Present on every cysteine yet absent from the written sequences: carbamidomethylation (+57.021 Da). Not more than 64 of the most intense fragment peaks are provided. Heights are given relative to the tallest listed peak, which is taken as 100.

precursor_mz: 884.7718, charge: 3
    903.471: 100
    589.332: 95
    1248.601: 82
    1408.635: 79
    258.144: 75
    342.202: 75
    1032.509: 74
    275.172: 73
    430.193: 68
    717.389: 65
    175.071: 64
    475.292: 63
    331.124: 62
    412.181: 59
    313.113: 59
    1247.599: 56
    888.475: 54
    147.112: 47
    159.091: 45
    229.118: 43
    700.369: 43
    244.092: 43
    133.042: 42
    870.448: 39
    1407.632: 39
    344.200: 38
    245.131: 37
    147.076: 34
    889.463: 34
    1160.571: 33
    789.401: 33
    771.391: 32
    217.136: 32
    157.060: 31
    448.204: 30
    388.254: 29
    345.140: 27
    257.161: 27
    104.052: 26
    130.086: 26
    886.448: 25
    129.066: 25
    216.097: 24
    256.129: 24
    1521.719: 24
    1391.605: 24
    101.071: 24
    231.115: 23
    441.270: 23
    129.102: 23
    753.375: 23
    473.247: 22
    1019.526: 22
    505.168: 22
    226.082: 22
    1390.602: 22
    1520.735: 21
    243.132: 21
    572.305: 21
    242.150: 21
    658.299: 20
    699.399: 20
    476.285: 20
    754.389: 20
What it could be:
1) SSSSVVELVMLLCSQEWQNSIQK, probability 0.99
PTMs: only the fixed ones
Chemical formula: C113H186N30O39S2
Calculated monoisotopic mass: 2651.2935 Da
Precursor mass error: +0.0 ppm
Matched intensity: 82%
Bonds covered: 16 of 22
Protein match: Lipopolysaccharide-responsive and beige-like anchor protein (Lrba, Q9ESE1)
Protein's organism: Mus musculus
Observed mass: 2651.294 Da
Ions assigned:
y7: 903.471
y5: 589.332
y10 M+1: 1248.601
y2-NH3: 258.144
internal-VEL: 342.202
y8: 1032.509
y2: 275.172
b5-H2O: 430.193
y6: 717.389
b2: 175.071
y4: 475.292
b4-H2O: 331.124
y10: 1247.599
b9: 888.475
y1: 147.112
Imm-W: 159.091
internal-VE: 229.118
y6-NH3: 700.369
b3-H2O: 244.092
Imm-C(cam): 133.042
b9-H2O: 870.448
y11: 1407.632
internal-LVM: 344.200
internal-ML: 245.131
a2: 147.076
y9: 1160.571
b8: 789.401
b8-H2O: 771.391
internal-ML-CO: 217.136
b2-H2O: 157.060
b5: 448.204
y3: 388.254
internal-SQE: 345.140
y2-H2O: 257.161
Imm-M: 104.052
y1-NH3: 130.086
y7-NH3: 886.448
internal-SQ: 216.097
y11-NH3 M+1: 1391.605
Imm-Q: 101.071
internal-VM: 231.115
internal-VVEL: 441.270
y1-H2O: 129.102
internal-ELVM: 473.247
internal-CSQE: 505.168
y11-NH3: 1390.602
y12: 1520.735
y5-NH3: 572.305
internal-IQ: 242.150
b7-H2O: 658.299

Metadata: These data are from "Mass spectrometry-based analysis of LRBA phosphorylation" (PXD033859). Biological source: Mus musculus. Recorded for this sample: strain: HEK293T; extract: trypsin digest. Proteins were cut into peptides with trypsin. Run on Orbitrap Fusion Lumos.